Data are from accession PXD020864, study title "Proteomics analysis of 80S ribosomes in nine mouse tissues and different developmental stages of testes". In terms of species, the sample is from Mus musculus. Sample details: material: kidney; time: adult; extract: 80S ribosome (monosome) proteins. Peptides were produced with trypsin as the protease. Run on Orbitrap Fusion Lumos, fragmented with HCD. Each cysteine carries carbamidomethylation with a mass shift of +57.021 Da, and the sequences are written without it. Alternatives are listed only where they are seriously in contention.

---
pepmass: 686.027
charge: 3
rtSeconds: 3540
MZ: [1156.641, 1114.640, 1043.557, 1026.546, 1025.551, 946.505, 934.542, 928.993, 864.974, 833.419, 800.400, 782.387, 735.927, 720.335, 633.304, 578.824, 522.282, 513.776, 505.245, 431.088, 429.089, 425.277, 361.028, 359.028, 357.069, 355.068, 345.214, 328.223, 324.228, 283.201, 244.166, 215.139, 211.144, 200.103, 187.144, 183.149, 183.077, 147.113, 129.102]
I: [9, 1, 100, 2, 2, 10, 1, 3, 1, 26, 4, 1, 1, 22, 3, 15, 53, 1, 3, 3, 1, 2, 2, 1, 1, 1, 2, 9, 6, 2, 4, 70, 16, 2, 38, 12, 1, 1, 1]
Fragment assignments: 129.102 -> y1-H2O; 147.113 -> y1; 183.077 -> b2-NH3; 200.103 -> b2; 735.927 -> y12 2+; 928.993 -> y15 2+; 1114.640 -> y9
Best match: AQEEQAWVQLKEQEVLK
ID confidence: probable, 90%
Close rivals: none close
Modified residues: none; Elemental formula: C91H146N24O30; Matched intensity: 2%; Backbone bonds with an ion: 4 of 16; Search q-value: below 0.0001; Neutral mass: 2055.059 Da; Order not shown by the fragments: A1-Q2, E3-Q5, A6-V8, Q9-L16
Probable second peptide in the scan: TIIPLISQCTPK (2+, m/z 685.89): 215.139 -> b2; 244.166 -> y2; 328.223 -> b3; 345.214 -> y3; 425.277 -> b4; 505.245 -> y4; 633.304 -> y5; 720.335 -> y6; 833.419 -> y7; 946.505 -> y8; 1043.557 -> y9; 1156.641 -> y10